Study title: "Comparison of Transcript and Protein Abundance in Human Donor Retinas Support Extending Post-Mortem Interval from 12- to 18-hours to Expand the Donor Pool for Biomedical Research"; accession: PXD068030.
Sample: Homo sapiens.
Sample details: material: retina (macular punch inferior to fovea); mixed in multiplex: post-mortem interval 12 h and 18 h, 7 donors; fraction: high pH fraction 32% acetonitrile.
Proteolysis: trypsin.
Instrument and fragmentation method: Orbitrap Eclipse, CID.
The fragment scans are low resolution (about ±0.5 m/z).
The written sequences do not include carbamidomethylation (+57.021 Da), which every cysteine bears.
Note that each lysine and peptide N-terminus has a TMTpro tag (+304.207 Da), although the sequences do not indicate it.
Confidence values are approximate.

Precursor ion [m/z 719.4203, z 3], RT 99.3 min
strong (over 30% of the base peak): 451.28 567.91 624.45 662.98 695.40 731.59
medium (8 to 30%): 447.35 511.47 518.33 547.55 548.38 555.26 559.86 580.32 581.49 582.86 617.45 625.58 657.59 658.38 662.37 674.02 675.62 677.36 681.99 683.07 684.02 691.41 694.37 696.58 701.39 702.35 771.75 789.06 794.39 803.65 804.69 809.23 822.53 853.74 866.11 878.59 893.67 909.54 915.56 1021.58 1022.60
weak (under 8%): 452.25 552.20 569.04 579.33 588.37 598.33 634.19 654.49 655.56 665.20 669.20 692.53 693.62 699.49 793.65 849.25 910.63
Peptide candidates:
1. FGLSIAQLIDVDEK	0.99
Modifications: only the fixed ones; Elemental formula: C86[13C]14H164N18[15N]4O29; Monoisotopic mass: 2155.2386 Da; Matched intensity: 51%; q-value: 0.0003; Neutral mass: 2155.239 Da; Order not fixed by the main ion series: F1-I5
Fragment matches: 567.91 is b8++, 624.45 is b9++, 695.40 is y3, 451.28 is y1, 731.59 is b11++, 909.54 is y5, 511.47 is b7++, 580.32 is y2, 681.99 is b10++, 677.36 is y3-H2O, 893.67 is b6, 789.06 is b12++, 1022.60 is y6, 696.58 is y3 isotope, 581.49 is y2 isotope, 691.41 is b4-H2O, 794.39 is y4, 1021.58 is b7, 822.53 is b5, 910.63 is y5 isotope